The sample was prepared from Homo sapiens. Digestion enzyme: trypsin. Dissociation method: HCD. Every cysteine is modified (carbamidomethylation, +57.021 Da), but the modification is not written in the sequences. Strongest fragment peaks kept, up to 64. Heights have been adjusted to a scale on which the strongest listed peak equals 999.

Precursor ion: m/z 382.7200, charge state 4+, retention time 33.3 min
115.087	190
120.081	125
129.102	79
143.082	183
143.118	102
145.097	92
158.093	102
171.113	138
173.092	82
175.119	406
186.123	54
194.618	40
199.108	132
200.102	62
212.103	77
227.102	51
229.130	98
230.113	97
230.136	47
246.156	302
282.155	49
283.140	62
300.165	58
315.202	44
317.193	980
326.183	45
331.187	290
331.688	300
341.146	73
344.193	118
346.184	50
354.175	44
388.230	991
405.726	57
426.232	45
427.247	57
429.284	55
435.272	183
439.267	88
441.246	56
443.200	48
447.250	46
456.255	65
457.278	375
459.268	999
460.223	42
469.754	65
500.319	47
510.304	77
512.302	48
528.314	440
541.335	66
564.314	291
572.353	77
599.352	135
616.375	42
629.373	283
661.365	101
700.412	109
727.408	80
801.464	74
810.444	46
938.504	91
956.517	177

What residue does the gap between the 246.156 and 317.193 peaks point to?
They sit 71.037 apart, and that matches alanine (A) (residue mass 71.037).

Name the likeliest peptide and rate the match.
  KGTGIAAQTAGIAAAAR, 99%

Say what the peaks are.
internal AA-CO = 115.087 | internal AA = 143.082 | internal GI-CO = 143.118 | internal TA-CO = 145.097 | y1-NH3 = 158.093 | internal GI = 171.113 | internal TA = 173.092 | y1 = 175.119 | b2 = 186.123 | y4++ = 194.618 | internal AQ = 200.102 | internal QT-H2O = 212.103 | y2-NH3 = 229.130 | internal QT = 230.113 | y5++ = 230.136 | y2 = 246.156 | y3-NH3 = 300.165 | y3 = 317.193 | b4-H2O = 326.183 | b4 = 344.193 | y4 = 388.230 | b9-H2O++ = 405.726 | a5 = 429.284 | b5-H2O = 439.267 | b10-H2O++ = 441.246 | y10-H2O++ = 456.255 | b5 = 457.278 | y5 = 459.268 | b11-H2O++ = 469.754 | a6 = 500.319 | b6-H2O = 510.304 | b6 = 528.314 | y6 = 572.353 | b7 = 599.352 | y7 = 629.373 | y8 = 700.412 | b8 = 727.408 | y9 = 801.464 | b9-H2O = 810.444 | b11-H2O = 938.504 | b11 = 956.517

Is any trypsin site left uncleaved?
Missed cleavages: 1; C-terminal to K1.